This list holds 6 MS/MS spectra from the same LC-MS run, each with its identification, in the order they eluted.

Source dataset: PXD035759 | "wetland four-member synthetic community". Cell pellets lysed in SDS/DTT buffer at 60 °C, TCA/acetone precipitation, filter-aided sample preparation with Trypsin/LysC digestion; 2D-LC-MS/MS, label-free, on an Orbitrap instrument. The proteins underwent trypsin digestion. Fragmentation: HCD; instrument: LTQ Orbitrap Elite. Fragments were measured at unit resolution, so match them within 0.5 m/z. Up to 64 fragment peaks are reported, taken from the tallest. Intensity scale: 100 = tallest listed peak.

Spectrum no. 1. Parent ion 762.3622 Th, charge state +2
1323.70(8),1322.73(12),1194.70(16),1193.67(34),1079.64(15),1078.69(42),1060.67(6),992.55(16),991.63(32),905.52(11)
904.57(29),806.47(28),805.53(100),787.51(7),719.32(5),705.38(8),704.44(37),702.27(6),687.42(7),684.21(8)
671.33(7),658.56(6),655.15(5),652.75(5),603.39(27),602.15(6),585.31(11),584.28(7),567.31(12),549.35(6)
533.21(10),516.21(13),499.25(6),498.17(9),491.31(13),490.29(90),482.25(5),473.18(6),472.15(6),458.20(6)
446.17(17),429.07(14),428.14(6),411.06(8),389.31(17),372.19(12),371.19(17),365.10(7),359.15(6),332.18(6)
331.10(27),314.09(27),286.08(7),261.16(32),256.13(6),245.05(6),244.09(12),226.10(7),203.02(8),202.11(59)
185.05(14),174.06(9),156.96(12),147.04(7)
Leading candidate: SNEDSSVTTITQNK (confidence 99%)
Precursor error: -0.8 ppm | Protein match: Uncharacterized protein (Ccel_3122, B8I087) | Position in protein: 28-41 | Residues whose order the peaks leave open: S1-N2
Marked peaks: 147.04 is y1, 174.06 is a2, 185.05 is b2-NH3, 202.11 is b2, 244.09 is y2-NH3, 261.16 is y2, 314.09 is b3-NH3, 331.10 is b3, 371.19 is y3-H2O, 389.31 is y3, 428.14 is b4-H2O, 429.07 is b4-NH3, 446.17 is b4, 473.18 is y4-NH3, 490.29 is y4, 491.31 is y4 isotope, 516.21 is b5-NH3, 533.21 is b5, 585.31 is y5-H2O, 602.15 is b6-H2O, 603.39 is y5, 687.42 is y6-NH3, 702.27 is b7-NH3, 704.44 is y6, 705.38 is y6 isotope, 719.32 is b7, 787.51 is y7-H2O, 805.53 is y7, 806.47 is y7 isotope, 904.57 is y8, 905.52 is y8 isotope, 991.63 is y9, 992.55 is y9 isotope, 1060.67 is y10-H2O, 1078.69 is y10, 1079.64 is y10 isotope, 1193.67 is y11, 1194.70 is y11 isotope, 1322.73 is y12, 1323.70 is y12 isotope

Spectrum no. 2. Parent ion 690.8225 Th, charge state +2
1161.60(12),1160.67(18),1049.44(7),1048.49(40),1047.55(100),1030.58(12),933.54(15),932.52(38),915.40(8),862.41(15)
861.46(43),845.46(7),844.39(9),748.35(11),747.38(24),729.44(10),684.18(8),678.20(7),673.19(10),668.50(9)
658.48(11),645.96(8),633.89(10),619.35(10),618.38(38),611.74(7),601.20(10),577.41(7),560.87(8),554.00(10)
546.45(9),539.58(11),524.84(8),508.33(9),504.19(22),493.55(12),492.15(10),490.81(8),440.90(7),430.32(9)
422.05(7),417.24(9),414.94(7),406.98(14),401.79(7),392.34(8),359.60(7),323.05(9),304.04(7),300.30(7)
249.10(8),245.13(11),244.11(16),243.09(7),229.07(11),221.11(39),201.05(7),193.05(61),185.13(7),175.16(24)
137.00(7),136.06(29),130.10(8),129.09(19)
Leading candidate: GYIDANENSLER (confidence 99%)
Precursor error: -0.9 ppm | Protein match: cellulase (Ccel_2442, B8I606) | Position in protein: 510-521 | Residues whose order the peaks leave open: G1-Y2, L10-E11
Marked peaks: 136.06 is Y immonium, 175.16 is y1, 193.05 is a2, 221.11 is b2, 417.24 is y3, 504.19 is y4, 618.38 is y5, 619.35 is y5 isotope, 729.44 is y6-H2O, 747.38 is y6, 748.35 is y6 isotope, 844.39 is y7-NH3, 861.46 is y7, 862.41 is y7 isotope, 915.40 is y8-NH3, 932.52 is y8, 933.54 is y8 isotope, 1030.58 is y9-NH3, 1047.55 is y9, 1048.49 is y9 isotope, 1160.67 is y10, 1161.60 is y10 isotope

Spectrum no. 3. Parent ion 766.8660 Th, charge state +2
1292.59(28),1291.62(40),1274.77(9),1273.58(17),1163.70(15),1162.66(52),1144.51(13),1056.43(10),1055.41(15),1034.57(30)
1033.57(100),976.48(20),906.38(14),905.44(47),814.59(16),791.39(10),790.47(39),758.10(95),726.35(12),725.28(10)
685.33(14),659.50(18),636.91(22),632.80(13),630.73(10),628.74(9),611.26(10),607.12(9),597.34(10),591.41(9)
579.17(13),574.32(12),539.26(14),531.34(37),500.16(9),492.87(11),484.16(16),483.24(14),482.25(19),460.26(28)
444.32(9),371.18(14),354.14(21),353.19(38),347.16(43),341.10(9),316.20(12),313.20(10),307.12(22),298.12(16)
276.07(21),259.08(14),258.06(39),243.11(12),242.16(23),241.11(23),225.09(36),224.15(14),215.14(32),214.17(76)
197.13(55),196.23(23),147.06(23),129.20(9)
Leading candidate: QIQ(deam)EGADMQALAEK (confidence 95%)
Precursor error: -0.9 ppm | Protein match: peptidylprolyl isomerase (Ccel_3089, B8I055) | Position in protein: 237-250 | Residues whose order the peaks leave open: Q1-I2
Marked peaks: 129.20 is y1-H2O, 147.06 is y1, 214.17 is a2, 224.15 is b2-H2O, 225.09 is b2-NH3, 242.16 is b2, 276.07 is y2, 347.16 is y3, 353.19 is b3-H2O, 371.18 is b3, 460.26 is y4, 482.25 is b4-H2O, 500.16 is b4, 531.34 is y5, 539.26 is b5-H2O, 611.26 is b6-NH3, 659.50 is y6, 725.28 is b7-H2O, 726.35 is b7-NH3, 758.10 is p-H2O^2+, 790.47 is y7, 791.39 is y7 isotope, 905.44 is y8, 906.38 is y8 isotope, 976.48 is y9, 1033.57 is y10, 1034.57 is y10 isotope, 1055.41 is b10-H2O, 1144.51 is y11-H2O, 1162.66 is y11, 1163.70 is y11 isotope, 1273.58 is y12-H2O, 1274.77 is y12-H2O isotope, 1291.62 is y12, 1292.59 is y12 isotope

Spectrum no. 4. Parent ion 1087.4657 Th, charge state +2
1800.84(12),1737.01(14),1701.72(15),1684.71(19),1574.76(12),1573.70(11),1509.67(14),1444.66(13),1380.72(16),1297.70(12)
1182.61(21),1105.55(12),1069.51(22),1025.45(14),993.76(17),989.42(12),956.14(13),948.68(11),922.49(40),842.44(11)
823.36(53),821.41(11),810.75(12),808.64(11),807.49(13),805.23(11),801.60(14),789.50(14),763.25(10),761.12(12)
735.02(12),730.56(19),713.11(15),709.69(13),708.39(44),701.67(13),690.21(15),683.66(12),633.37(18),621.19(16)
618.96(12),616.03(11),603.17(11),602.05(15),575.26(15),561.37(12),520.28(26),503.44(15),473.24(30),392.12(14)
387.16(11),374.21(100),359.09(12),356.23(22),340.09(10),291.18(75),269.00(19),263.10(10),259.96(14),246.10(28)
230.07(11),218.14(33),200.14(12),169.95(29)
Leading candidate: NMQVQEM(ox)DLFVDSTKEED (confidence 99%)
Precursor error: -1.0 ppm | Protein match: Peptidase S8 and S53 subtilisin kexin sedolisin (Ccel_3196, B8I0G0) | Position in protein: 202-219 | Residues whose order the peaks leave open: N1-M2, E17-D18
Marked peaks: 218.14 is a2, 246.10 is b2, 263.10 is y2, 356.23 is b3-H2O, 374.21 is b3, 392.12 is y3, 473.24 is b4, 520.28 is y4, 621.19 is y5, 708.39 is y6, 823.36 is y7, 842.44 is y14-H2O^2+, 922.49 is y8, 1069.51 is y9, 1105.55 is b9, 1182.61 is y10, 1297.70 is y11, 1444.66 is y12, 1573.70 is y13, 1574.76 is y13 isotope, 1684.71 is y14-NH3, 1701.72 is y14, 1800.84 is y15

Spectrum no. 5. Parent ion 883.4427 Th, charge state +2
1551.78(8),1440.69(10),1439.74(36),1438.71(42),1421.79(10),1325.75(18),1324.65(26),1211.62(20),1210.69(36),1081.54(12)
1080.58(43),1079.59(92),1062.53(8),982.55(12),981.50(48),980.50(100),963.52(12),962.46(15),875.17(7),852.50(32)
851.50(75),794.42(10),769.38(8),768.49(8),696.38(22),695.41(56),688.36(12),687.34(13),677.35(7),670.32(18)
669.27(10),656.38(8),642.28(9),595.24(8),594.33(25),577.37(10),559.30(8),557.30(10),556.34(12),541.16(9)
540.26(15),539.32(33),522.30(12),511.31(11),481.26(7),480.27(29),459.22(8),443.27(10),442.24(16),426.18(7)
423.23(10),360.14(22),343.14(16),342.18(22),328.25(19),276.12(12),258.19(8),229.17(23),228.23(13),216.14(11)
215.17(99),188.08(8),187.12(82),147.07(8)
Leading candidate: TLINNMVEGVTNGFQ(deam)K (confidence 99%)
Precursor error: -0.4 ppm | Protein match: Large ribosomal subunit protein uL6 (rplF, B8I7Z4) | Position in protein: 71-86 | Residues whose order the peaks leave open: T1-L2
Marked peaks: 147.07 is y1, 187.12 is a2, 215.17 is b2, 258.19 is y2-H2O, 276.12 is y2, 328.25 is b3, 423.23 is y3, 426.18 is y8^2+, 442.24 is b4, 480.27 is y4, 481.26 is y4 isotope, 539.32 is b5-NH3, 540.26 is b5-NH3 isotope, 556.34 is b5, 577.37 is y5-NH3, 594.33 is y5, 595.24 is y5 isotope, 669.27 is b6-H2O, 670.32 is b6-NH3, 677.35 is y6-H2O, 687.34 is b6, 695.41 is y6, 696.38 is y6 isotope, 768.49 is b7-H2O, 794.42 is y7, 851.50 is y8, 852.50 is y8 isotope, 962.46 is y9-H2O, 980.50 is y9, 981.50 is y9 isotope, 1062.53 is y10-NH3, 1079.59 is y10, 1080.58 is y10 isotope, 1210.69 is y11, 1211.62 is y11 isotope, 1324.65 is y12, 1325.75 is y12 isotope, 1438.71 is y13, 1439.74 is y13 isotope, 1551.78 is y14

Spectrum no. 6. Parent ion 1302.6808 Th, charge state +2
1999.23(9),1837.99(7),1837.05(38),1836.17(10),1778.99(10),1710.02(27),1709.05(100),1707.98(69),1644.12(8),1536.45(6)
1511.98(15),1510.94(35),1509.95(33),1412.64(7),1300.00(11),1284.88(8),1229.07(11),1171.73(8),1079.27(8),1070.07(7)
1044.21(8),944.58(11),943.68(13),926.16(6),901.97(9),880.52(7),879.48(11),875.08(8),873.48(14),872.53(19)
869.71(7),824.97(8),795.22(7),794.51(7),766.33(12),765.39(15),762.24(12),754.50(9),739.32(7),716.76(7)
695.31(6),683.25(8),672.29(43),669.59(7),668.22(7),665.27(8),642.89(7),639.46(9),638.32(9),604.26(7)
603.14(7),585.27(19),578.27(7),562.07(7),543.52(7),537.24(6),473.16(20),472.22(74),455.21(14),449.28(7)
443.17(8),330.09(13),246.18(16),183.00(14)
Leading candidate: LTIDYYGAPTPIQQ(deam)VATVSIPEAR (confidence 85%) or LTIDYYGAPTPIQ(deam)QVATVSIPEAR (confidence 10%)
The fragments leave the site open.
Precursor error: -0.5 ppm | Protein match: Ribosome-recycling factor (frr, B8I6D5) | Position in protein: 40-63 | Residues whose order the peaks leave open: L1-D4, P9-T10, Q14-V15, T17-V18, P21-E22, A23-R24
Marked peaks (best match): 246.18 is y2, 443.17 is b4, 455.21 is y4-NH3, 472.22 is y4, 473.16 is y4 isotope, 578.27 is a5, 585.27 is y5, 672.29 is y6, 754.50 is y7-NH3, 872.53 is y8, 879.48 is b8-H2O, 880.52 is b8-H2O isotope, 943.68 is y9, 1171.73 is y11, 1300.00 is y12, 1412.64 is y13, 1509.95 is y14, 1510.94 is y14 isotope, 1707.98 is y16, 1778.99 is y17, 1836.17 is y18, 1999.23 is y19